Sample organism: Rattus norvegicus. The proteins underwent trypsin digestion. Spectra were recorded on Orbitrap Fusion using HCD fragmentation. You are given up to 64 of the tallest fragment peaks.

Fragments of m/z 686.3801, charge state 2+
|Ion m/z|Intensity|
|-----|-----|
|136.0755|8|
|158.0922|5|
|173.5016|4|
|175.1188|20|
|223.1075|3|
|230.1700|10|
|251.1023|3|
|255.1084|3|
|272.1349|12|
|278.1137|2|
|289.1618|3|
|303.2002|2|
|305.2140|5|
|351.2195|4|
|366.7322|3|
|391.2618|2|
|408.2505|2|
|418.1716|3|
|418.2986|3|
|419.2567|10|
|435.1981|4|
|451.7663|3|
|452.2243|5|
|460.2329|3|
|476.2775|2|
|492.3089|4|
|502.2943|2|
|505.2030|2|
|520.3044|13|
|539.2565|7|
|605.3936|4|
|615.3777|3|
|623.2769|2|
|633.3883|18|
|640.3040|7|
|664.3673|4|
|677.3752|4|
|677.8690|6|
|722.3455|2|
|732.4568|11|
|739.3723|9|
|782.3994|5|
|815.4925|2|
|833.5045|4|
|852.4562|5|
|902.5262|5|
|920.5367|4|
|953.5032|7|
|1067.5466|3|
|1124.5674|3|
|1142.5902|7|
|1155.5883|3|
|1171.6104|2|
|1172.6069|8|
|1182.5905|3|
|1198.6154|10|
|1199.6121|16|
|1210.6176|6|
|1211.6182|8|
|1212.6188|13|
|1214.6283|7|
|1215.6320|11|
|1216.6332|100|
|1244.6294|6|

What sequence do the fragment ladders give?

At charge 2+, a precursor m/z of 686.3801 gives a neutral mass of 1370.746 Da.

y series, read from the C-terminus, starting from water plus a proton (19.018):
y1 175.1188: +156.1010 = R
y2 289.1618: +114.0430 = N
y3 452.2243: +163.0625 = Y
y4 539.2565: +87.0322 = S
y5 640.3040: +101.0475 = T
y6 739.3723: +99.0683 = V
y7 852.4562: +113.0839 = L/I
y8 953.5032: +101.0470 = T
End of the y ladder to MH+: 418.25 = N with the terminal +304.21

b series, N-terminal end first, starting from the mass of a proton (1.007):
b1 419.2567: +418.2494 = N with the terminal +304.21
b2 520.3044: +101.0477 = T
b3 633.3883: +113.0839 = L/I
b4 732.4568: +99.0685 = V
b5 833.5045: +101.0477 = T
b6 920.5367: +87.0322 = S
From the final b ion to the whole peptide (MH+ minus water): 433.21 = a gap (residues unknown)

The peptide (+304.21)-NTIVTSYNR is the match, with a theoretical mass of 1370.748 Da. The mass differences alone cannot distinguish L from I.

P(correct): 0.99
What each peak is: 136.08 imm(Y) | 158.09 y1-NH3 | 175.12 y1 | 223.11 internal SY-CO | 251.10 internal SY | 272.13 y2-NH3 | 278.11 internal YN | 289.16 y2 | 305.21 intact tag | 391.26 a1 | 419.26 b1 | 435.20 y3-NH3 | 452.22 y3 | 492.31 a2 | 502.29 b2-H2O | 520.30 b2 | 539.26 y4 | 605.39 a3 | 615.38 b3-H2O | 623.28 y5-NH3 | 633.39 b3 | 640.30 y5 | 677.38 precursor-H2O++ | 677.87 precursor-NH3++ | 722.35 y6-NH3 | 732.46 b4 | 739.37 y6 | 815.49 b5-H2O | 833.50 b5 | 852.46 y7 | 902.53 b6-H2O | 920.54 b6 | 953.50 y8